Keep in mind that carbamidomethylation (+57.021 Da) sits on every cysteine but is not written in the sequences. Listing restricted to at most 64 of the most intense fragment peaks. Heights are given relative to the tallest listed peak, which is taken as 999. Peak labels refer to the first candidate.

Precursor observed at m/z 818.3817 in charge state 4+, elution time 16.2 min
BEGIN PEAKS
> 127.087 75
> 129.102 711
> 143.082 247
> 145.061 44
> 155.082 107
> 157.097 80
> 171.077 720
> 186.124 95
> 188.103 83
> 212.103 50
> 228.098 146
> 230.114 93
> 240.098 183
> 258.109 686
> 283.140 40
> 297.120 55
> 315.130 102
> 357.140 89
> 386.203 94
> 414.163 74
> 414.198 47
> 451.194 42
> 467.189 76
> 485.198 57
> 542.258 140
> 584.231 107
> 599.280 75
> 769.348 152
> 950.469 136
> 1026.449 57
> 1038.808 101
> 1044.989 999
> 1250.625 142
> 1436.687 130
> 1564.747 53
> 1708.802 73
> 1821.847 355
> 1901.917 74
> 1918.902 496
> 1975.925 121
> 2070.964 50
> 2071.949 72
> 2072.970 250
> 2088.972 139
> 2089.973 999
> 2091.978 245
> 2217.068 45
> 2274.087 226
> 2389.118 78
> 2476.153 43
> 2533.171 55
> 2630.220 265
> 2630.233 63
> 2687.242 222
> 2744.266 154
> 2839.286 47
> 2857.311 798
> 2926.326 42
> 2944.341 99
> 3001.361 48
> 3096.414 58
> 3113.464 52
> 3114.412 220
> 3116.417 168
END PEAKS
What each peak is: y10 950.469, y13 1250.625, y15 1436.687, y16 1564.747, y18 1708.802, y19 1821.847, y20 1918.902, y21 1975.925, y22 2088.972, y22++ 1044.989, y23 2217.068, y24 2274.087, y25 2389.118, y26 2476.153, y27 2533.171, y28 2630.220, y29 2687.242, y30 2744.266, y31 2857.311, y32 2944.341, y33 3001.361, y34 3114.412, y34+++ 1038.808, b2 157.097, b5 414.198, b35 3096.414, y22-H2O 2070.964, y22-NH3 2071.949, y31-H2O 2839.286, y32-H2O 2926.326, a2 129.102, a5 386.203, int(GP-CO) 127.087, int(P[Oxidation]G-CO) 143.082, int(GS) 145.061, int(GP) 155.082, int(P[Oxidation]G) 171.077, int(GK) 186.124, int(GGP) 212.103, int(P[Oxidation]GG) 228.098, int(P[Oxidation]GS-H2O) 240.098, int(P[Oxidation]GS) 258.109, int(QGE-H2O) 297.120, int(QGE) 315.130, int(PGSD) 357.140, int(PGSDG) 414.163, int(P[Oxidation]GSP[Oxidation]GG) 485.198, int(PGSDGK) 542.258
Interpretation: GVP[Oxidation]GSP[Oxidation]GGPGSDGKP[Oxidation]GPP[Oxidation]GSQGESGRP[Oxidation]GPP[Oxidation]GPSGPR
Certainty: low

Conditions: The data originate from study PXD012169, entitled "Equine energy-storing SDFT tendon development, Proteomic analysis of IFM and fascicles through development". The sample originates from Equus caballus. The sample: material: superficial digital flexor tendon fascicles; time: 1-2 years. Proteins were proteolysed with trypsin. MS used: Q Exactive.